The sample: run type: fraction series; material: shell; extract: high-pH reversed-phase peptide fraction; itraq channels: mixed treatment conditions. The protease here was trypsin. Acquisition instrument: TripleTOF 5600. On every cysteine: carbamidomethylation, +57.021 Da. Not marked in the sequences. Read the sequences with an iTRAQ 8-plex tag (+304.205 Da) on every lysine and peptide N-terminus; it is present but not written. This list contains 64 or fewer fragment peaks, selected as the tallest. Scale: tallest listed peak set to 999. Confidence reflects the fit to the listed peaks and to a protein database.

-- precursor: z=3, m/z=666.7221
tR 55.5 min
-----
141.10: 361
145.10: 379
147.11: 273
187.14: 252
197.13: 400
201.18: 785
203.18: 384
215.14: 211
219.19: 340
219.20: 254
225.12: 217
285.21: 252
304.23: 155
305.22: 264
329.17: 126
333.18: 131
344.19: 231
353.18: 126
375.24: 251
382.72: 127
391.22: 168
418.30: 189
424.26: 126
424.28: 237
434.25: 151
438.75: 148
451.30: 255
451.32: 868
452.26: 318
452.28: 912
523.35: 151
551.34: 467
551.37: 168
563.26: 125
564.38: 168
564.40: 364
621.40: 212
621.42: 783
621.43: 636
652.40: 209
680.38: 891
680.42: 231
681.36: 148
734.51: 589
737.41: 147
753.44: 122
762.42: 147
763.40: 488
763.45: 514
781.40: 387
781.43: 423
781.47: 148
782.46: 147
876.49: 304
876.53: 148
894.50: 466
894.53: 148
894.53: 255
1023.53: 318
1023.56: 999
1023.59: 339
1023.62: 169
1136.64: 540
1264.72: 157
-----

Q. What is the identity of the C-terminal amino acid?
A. Lysine, symbol K.

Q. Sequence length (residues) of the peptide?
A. It has 12 residues.

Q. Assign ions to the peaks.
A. y1+ (451.32) | y2+ (564.40) | y3+ (621.43) | y4+ (734.51) | b1+ (452.28) | b2+ (551.34) | b3+ (680.38) | b4+ (781.43) | b5+ (894.53) | b6+ (1023.56) | b7+ (1136.64) | b8+ (1264.72) | b5-H2O+ (876.53) | a1+ (424.28) | a2+ (523.35) | a3+ (652.40) | a4+ (753.44)

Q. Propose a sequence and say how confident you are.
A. FVETIELQIGLK, 99%

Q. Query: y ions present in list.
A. y1, y2, y3 and y4.